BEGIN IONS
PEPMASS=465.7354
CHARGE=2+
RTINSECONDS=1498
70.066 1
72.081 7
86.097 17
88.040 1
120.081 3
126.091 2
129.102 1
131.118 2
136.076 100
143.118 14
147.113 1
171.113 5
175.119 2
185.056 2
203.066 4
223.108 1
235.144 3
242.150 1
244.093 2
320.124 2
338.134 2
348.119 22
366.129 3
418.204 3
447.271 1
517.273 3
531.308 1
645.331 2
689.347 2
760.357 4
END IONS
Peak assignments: y1 +R at 175.119 | y3 +NE at 418.204 | y4 +V at 517.273 | y5 +Q at 645.331 | y6 +D at 760.357 | b2 +GL at 171.113 | a2 at 143.118 | immonium V at 72.081 | immonium L/I at 86.097 | immonium D at 88.040
Possible identities:
1. GLDQVNER, very high, 99%
Modifications: none | Theoretical neutral mass: 929.4567 Da | Precursor mass error: -0.4 ppm | Matched intensity: 27% | Cleavages seen: 5 of 7 | Species: Porites lobata | Order taken from the database: G1-L2, N6-E7

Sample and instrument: The sample was sourced from Porites lobata. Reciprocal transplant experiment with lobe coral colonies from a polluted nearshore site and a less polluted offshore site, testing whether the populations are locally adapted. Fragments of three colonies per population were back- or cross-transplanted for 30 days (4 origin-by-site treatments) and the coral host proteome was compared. Conditions of this sample: material: coral fragment; extract: host S9 post-mitochondrial protein fraction, tryptic digest. The peptides result from digestion with trypsin. Acquisition: HCD on Q Exactive.